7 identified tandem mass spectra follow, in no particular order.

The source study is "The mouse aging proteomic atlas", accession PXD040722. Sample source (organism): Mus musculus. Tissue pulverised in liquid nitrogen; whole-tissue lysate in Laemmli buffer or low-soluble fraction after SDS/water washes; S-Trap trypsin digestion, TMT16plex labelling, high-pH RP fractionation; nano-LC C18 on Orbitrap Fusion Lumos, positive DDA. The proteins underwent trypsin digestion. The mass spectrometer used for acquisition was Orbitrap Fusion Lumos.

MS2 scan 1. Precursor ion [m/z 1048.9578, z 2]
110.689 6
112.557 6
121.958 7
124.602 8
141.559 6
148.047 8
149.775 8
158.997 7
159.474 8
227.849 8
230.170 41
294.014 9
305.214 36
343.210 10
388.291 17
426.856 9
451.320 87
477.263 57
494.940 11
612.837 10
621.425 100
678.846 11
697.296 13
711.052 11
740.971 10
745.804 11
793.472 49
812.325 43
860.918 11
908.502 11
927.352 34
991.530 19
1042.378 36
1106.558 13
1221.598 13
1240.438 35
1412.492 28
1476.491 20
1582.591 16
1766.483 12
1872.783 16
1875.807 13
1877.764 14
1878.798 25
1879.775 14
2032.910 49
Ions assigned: 305.214 tag ion, 451.320 y(1), 477.263 b(2), 621.425 y(3), 697.296 b(4), 793.472 y(5), 812.325 b(5), 908.502 y(6), 927.352 b(6), 1042.378 b(7), 1221.598 y(9)-CH4SO, 1240.438 b(9)-CH4SO, 1412.492 b(11)-CH4SO, 1476.491 b(11), 1582.591 b(13)-CH4SO
Possible sequences:
1. [+304.2071]-GDAC[+45.9877]DDDM[+15.9949]DGDGIK[+304.2071] (strong, 90%)
Source protein: Thrombospondin-4 (Thbs4, Q9Z1T2)
Location: 565-578
Neutral mass: 2095.901 Da

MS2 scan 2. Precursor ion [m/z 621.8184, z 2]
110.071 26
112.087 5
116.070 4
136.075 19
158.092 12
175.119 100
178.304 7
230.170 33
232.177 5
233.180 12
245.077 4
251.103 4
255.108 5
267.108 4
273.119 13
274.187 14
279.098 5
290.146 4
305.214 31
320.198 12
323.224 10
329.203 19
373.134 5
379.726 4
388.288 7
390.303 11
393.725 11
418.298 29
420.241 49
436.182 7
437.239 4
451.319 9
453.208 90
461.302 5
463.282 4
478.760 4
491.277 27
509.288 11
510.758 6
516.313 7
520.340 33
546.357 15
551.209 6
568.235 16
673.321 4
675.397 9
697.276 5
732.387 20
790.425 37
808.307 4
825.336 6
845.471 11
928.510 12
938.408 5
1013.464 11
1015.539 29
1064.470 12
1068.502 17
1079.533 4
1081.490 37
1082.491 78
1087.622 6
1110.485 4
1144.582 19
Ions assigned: 112.087 immonium R-NH3, 136.075 immonium Y, 158.092 y(1)-NH3, 175.119 y(1), 273.119 y(2)-NH3, 290.146 y(2), 305.214 tag ion, 373.134 int. QED, 390.303 a(1), 418.298 b(1), 436.182 y(3)-NH3, 453.208 y(3), 546.357 b(2), 551.209 y(4)-NH3, 568.235 y(4), 675.397 b(3), 697.276 y(5), 790.425 b(4), 808.307 y(6)-NH3, 825.336 y(6)
Possible sequences:
1. (+304.21)-LQEDYDR (very strong, 99%)
Precursor error: +0.8 ppm
Neutral mass: 1241.622 Da

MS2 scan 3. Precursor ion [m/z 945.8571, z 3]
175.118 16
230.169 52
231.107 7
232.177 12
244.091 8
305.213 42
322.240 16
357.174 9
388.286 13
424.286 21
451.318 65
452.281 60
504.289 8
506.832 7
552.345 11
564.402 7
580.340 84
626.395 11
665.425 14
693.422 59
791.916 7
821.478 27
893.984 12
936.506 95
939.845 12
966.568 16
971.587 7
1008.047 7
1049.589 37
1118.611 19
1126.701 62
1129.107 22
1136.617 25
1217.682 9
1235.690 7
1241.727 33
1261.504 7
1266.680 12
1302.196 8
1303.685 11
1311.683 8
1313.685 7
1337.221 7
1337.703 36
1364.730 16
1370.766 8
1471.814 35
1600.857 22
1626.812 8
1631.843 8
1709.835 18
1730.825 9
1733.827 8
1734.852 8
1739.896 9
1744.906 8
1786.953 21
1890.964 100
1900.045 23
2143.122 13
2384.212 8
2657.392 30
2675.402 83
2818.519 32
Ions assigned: 244.091 int. QD, 305.213 tag ion, 357.174 int. IQD, 424.286 a(1), 451.318 y(1), 452.281 b(1), 506.832 y(3)++, 552.345 a(2), 580.340 b(2), 665.425 a(3), 693.422 b(3), 821.478 b(4), 893.984 y(10)++, 936.506 b(5), 939.845 precursor-H2O+++, 1008.047 y(12)++, 1049.589 b(6), 1118.611 b(7)-H2O, 1126.701 y(4), 1136.617 b(7), 1217.682 b(8)-H2O, 1235.690 b(8), 1241.727 y(5), 1364.730 b(9), 1370.766 y(6), 1471.814 y(7), 1600.857 y(8), 1709.835 b(12), 1786.953 y(10), 1900.045 y(11), 2143.122 y(13)
Possible sequences:
1. (+304.21)-FQIQDISVETEDNK(+304.21)EK(+304.21) (very strong, 99%)
Precursor error: +0.4 ppm
Neutral mass: 2834.549 Da

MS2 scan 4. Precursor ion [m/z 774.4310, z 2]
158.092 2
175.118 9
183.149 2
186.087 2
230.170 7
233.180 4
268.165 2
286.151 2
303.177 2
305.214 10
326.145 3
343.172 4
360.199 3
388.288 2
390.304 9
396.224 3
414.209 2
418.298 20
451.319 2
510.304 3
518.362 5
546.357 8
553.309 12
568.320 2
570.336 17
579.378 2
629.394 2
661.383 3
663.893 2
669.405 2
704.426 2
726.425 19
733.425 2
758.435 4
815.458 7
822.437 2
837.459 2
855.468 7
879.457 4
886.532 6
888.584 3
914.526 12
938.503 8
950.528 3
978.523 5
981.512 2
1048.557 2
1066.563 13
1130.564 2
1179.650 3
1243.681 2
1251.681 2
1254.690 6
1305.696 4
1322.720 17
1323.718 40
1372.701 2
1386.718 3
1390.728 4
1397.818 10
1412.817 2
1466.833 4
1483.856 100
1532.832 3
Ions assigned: 158.092 y(1)-NH3, 175.118 y(1), 268.165 int. PLG, 286.151 y(2)-NH3, 303.177 y(2), 305.214 tag ion, 343.172 y(3)-NH3, 360.199 y(3), 390.304 a(1), 396.224 int. PLGQ, 418.298 b(1), 518.362 a(2), 546.357 b(2), 553.309 y(5)-NH3, 570.336 y(5), 629.394 b(3)-CH4SO, 669.405 y(6), 726.425 y(7), 758.435 b(4)-CH4SO, 815.458 b(5)-CH4SO, 822.437 b(4), 837.459 y(8)-H2O, 855.468 y(8), 879.457 b(5), 914.526 b(6)-CH4SO, 938.503 y(9)-CH4SO, 950.528 a(6), 978.523 b(6), 1066.563 y(10)-CH4SO, 1130.564 y(10)
Possible sequences:
1. (+304.21)-LQM(+15.99)EGVPLGQR (very strong, 99%)
Precursor error: +0.8 ppm
Source protein: Tetratricopeptide repeat protein 38 (Ttc38, A3KMP2)
Location: 298-308
Neutral mass: 1546.847 Da

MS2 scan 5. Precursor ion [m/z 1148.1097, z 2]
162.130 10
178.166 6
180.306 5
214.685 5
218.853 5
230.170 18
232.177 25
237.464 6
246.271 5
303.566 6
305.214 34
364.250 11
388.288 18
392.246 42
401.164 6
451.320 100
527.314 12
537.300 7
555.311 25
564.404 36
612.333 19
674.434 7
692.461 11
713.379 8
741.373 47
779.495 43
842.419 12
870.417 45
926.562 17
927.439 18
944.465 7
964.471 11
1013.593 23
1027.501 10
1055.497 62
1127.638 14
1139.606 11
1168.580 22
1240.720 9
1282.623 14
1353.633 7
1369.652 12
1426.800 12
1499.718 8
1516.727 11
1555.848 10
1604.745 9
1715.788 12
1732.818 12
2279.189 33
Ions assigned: 305.214 tag ion, 364.250 a(1), 392.246 b(1), 451.320 y(1), 527.314 a(2), 537.300 b(2)-H2O, 555.311 b(2), 564.404 y(2), 612.333 b(3), 692.461 y(3), 713.379 a(4), 741.373 b(4), 779.495 y(4), 842.419 a(5), 870.417 b(5), 926.562 y(5), 927.439 b(6), 1013.593 y(6), 1027.501 a(7), 1055.497 b(7), 1127.638 y(7), 1139.606 precursor-NH3++, 1168.580 b(8), 1240.720 y(8), 1282.623 b(9), 1369.652 b(10), 1516.727 b(11)
Possible sequences:
1. (+304.21)-SYGEEGQLNSFSQLK(+304.21) (very strong, 99%)
Precursor error: +0.4 ppm
Neutral mass: 2294.205 Da

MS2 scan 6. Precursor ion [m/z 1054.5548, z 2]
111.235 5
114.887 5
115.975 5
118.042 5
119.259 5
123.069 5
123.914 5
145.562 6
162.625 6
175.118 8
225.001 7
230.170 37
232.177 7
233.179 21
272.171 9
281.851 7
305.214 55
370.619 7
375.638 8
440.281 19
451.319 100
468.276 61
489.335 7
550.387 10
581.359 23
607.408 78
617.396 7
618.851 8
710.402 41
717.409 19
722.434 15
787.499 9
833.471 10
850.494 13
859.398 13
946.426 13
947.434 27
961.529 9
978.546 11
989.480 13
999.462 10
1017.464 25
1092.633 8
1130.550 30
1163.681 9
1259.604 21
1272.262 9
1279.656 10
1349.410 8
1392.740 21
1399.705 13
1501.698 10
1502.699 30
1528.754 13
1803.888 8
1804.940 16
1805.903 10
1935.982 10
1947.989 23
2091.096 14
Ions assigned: 305.214 tag ion, 440.281 a(1), 451.319 y(1), 468.276 b(1), 550.387 y(2), 581.359 b(2), 607.408 y(3), 710.402 b(3), 722.434 y(4), 833.471 y(5)-NH3, 850.494 y(5), 859.398 b(4), 946.426 b(5), 961.529 y(6)-NH3, 978.546 y(6), 999.462 b(6)-H2O, 1017.464 b(6), 1130.550 b(7), 1501.698 b(10)
Possible sequences:
1. [+304.2071]-YLEC[+45.9877]SALQQDGVK[+304.2071] (strong, 90%)
Source protein: Rho-related GTP-binding protein RhoG (Rhog, P84096)
Location: 154-166
Neutral mass: 2107.095 Da

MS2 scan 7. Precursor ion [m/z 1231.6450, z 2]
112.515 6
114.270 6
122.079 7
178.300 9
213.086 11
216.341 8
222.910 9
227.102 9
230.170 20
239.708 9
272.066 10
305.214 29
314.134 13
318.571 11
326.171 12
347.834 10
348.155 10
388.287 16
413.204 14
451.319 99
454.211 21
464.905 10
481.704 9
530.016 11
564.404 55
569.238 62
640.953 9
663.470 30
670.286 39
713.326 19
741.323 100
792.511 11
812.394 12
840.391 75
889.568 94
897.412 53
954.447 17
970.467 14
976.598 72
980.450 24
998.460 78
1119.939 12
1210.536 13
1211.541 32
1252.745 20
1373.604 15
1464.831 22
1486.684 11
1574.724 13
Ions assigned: 213.086 int. PD, 227.102 int. PE, 305.214 tag ion, 314.134 int. TPD, 326.171 int. PEV, 413.204 int. SPEV, 451.319 y(1), 454.211 b(1), 564.404 y(2), 569.238 b(2), 663.470 y(3), 670.286 b(3), 713.326 a(4), 741.323 b(4), 792.511 y(4), 812.394 a(5), 840.391 b(5), 889.568 y(5), 897.412 b(6), 970.467 a(7), 976.598 y(6), 980.450 b(7)-H2O, 998.460 b(7), 1210.536 b(9), 1252.745 y(8), 1373.604 b(10), 1464.831 y(10), 1486.684 b(11)
Possible sequences:
1. [+304.2071]-C[+45.9877]DTAVGTPDYISPEVLK[+304.2071] (strong, 90%)
Neutral mass: 2461.275 Da